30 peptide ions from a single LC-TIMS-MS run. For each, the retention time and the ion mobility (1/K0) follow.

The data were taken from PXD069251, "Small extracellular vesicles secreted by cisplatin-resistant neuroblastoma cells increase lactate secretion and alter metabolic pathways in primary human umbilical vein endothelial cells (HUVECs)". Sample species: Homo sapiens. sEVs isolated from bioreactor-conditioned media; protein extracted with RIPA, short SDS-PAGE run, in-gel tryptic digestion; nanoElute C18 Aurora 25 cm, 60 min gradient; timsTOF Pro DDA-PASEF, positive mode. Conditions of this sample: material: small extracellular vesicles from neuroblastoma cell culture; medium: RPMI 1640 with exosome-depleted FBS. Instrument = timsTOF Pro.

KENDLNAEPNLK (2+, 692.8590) RT 14.1 min; 1/K0 = 0.957
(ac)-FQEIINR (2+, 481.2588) RT 26.1 min; 1/K0 = 0.827
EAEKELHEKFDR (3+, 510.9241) RT 10.2 min; 1/K0 = 0.820
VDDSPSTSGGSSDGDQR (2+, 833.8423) RT 9.6 min; 1/K0 = 1.042
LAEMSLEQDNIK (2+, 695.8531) RT 27.3 min; 1/K0 = 0.994
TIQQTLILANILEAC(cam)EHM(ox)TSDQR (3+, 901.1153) RT 48.2 min; 1/K0 = 1.085
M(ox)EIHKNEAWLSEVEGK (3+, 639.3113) RT 23.4 min; 1/K0 = 0.873
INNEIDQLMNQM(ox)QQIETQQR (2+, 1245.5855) RT 37.2 min; 1/K0 = 1.262
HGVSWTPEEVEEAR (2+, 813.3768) RT 24.6 min; 1/K0 = 1.041
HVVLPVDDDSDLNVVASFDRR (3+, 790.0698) RT 39.7 min; 1/K0 = 1.016
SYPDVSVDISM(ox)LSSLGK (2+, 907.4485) RT 45.2 min; 1/K0 = 1.103
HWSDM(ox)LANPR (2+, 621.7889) RT 16.9 min; 1/K0 = 0.946
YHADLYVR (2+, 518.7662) RT 16.4 min; 1/K0 = 0.880
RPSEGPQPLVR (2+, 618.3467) RT 12.2 min; 1/K0 = 0.898
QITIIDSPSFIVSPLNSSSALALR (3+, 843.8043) RT 55.8 min; 1/K0 = 0.995
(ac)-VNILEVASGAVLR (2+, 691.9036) RT 56.8 min; 1/K0 = 1.043
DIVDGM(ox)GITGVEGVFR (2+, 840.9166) RT 43.9 min; 1/K0 = 1.040
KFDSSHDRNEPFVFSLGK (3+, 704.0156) RT 28.5 min; 1/K0 = 0.874
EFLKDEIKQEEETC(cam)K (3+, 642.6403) RT 21.2 min; 1/K0 = 0.855
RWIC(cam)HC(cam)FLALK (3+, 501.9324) RT 27.8 min; 1/K0 = 0.808
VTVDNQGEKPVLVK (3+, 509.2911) RT 17.4 min; 1/K0 = 0.856
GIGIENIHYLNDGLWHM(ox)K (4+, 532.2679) RT 37.9 min; 1/K0 = 0.838
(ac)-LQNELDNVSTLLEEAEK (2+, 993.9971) RT 55.3 min; 1/K0 = 1.151
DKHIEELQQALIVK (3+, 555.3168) RT 30.0 min; 1/K0 = 0.814
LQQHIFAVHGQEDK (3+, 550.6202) RT 15.2 min; 1/K0 = 0.846
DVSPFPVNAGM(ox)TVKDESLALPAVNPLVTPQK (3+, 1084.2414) RT 49.0 min; 1/K0 = 1.255
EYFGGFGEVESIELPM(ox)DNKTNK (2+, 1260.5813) RT 41.4 min; 1/K0 = 1.293
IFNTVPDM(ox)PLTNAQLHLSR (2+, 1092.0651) RT 36.4 min; 1/K0 = 1.233
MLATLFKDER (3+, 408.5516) RT 30.2 min; 1/K0 = 0.748
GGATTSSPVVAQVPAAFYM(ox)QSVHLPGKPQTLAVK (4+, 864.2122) RT 40.3 min; 1/K0 = 1.069